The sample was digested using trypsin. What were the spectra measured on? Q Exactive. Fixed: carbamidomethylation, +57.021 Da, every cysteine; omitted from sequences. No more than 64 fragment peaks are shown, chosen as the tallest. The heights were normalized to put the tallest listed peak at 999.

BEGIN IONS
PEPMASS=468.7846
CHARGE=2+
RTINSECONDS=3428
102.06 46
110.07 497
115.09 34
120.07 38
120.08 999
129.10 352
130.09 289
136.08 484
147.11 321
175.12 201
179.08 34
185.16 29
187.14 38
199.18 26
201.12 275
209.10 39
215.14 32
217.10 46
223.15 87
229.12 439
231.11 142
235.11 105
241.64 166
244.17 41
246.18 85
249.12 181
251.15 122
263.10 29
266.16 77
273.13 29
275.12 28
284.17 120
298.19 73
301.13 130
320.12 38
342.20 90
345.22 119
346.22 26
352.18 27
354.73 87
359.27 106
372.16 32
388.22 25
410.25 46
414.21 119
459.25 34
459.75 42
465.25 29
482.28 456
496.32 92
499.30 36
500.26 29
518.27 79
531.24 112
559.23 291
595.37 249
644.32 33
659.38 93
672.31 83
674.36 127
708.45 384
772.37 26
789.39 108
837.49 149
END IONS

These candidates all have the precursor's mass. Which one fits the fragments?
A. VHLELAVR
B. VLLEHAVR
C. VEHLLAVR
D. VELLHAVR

D, sequence VELLHAVR. The counts of b and y ions that match are 3 for A, 5 for B, 6 for C and 11 for D.

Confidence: very strong
Peak identities: 175.12 (y1), 345.22 (y3), 482.28 (y4), 241.64 (y4^2), 595.37 (y5), 298.19 (y5^2), 708.45 (y6), 354.73 (y6^2), 837.49 (y7), 229.12 (b2), 342.20 (b3), 465.25 (y4-NH3), 410.25 (y7-H2O^2), 201.12 (a2), 102.06 (immonium E), 110.07 (immonium H)